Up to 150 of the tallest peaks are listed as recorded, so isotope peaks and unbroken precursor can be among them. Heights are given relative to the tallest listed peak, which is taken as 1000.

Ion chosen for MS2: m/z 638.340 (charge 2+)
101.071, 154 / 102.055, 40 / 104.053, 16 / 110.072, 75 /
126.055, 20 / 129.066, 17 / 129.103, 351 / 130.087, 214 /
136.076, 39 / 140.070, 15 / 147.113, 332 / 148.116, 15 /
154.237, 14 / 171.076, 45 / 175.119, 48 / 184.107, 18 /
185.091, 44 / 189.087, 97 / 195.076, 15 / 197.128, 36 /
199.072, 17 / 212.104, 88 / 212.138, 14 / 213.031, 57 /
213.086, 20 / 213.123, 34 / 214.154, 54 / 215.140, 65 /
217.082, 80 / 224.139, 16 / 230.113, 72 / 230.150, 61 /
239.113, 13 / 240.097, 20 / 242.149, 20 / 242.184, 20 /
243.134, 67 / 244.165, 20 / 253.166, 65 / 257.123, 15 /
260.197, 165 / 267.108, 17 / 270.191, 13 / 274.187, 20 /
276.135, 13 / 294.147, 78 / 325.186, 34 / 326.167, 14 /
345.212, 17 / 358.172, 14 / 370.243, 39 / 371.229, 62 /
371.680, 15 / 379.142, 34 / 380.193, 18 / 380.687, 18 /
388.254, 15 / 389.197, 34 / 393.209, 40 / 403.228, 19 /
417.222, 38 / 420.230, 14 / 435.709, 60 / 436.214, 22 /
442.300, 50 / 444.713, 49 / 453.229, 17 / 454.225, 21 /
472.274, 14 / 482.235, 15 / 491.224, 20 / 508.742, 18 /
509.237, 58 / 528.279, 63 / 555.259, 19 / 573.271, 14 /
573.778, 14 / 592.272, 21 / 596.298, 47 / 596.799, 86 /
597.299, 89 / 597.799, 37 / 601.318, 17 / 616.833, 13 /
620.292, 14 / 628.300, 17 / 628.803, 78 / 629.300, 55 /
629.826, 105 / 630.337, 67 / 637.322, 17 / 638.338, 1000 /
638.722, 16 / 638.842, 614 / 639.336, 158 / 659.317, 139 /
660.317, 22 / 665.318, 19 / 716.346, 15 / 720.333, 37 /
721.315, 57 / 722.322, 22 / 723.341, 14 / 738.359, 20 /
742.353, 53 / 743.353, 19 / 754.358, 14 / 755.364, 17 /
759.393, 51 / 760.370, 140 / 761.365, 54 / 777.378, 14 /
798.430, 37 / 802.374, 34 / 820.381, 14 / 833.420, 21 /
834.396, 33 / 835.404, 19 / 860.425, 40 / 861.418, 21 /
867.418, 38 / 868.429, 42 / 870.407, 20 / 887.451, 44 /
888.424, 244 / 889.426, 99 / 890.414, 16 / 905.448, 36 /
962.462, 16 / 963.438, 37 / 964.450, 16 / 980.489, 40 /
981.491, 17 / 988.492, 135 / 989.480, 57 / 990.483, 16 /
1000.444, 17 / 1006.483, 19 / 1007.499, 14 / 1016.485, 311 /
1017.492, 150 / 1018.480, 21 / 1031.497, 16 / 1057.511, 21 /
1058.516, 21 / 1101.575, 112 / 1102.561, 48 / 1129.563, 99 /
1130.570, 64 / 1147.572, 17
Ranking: {"LREEMTQQLK": 0.99}
Mods: none
Elemental formula: C53H94N16O18S
Calculated mass: 1274.6653 Da
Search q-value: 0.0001
Protein: Lamin Dm0 (Lam, P08928)
Residues: 371-380
Taxon: Drosophila melanogaster
Precursor neutral mass: 1274.665 Da
Marked peaks:
101.071,Q immonium
102.055,E immonium
104.053,M immonium
129.103,y1-H2O
130.087,y1-NH3
147.113,y1
148.116,y1 isotope
212.104,int(TQ-H2O)
214.154,int(QL-CO)
230.113,int(TQ)
242.149,int(QL)
242.184,y2-H2O
253.166,b2-NH3
257.123,int(QQ)
260.197,y2
270.191,b2
358.172,int(TQQ)
370.243,y3-H2O
371.229,y3-NH3
371.680,b6-H2O++
380.687,b6++
388.254,y3
435.709,b7-H2O++
436.214,b7-H2O++ isotope
444.713,b7++
508.742,b8++
528.279,b4
629.826,precursor-NH3++
638.338,precursor++
638.842,precursor++ isotope
659.317,b5
660.317,b5 isotope
742.353,b6-H2O
743.353,b6-H2O isotope
760.370,b6
860.425,y7-NH3
870.407,b7-H2O
888.424,b7
889.426,b7 isotope
988.492,y8-H2O
1006.483,y8
1016.485,b8
1017.492,b8 isotope
1101.575,a9
1129.563,b9
1130.570,b9 isotope

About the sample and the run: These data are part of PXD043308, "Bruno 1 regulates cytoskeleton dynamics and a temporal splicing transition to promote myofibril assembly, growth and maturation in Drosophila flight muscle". Sampled organism(s): Drosophila melanogaster. The sample: material: flight muscle. Protein cleavage by trypsin. Setup: Q Exactive HF, HCD.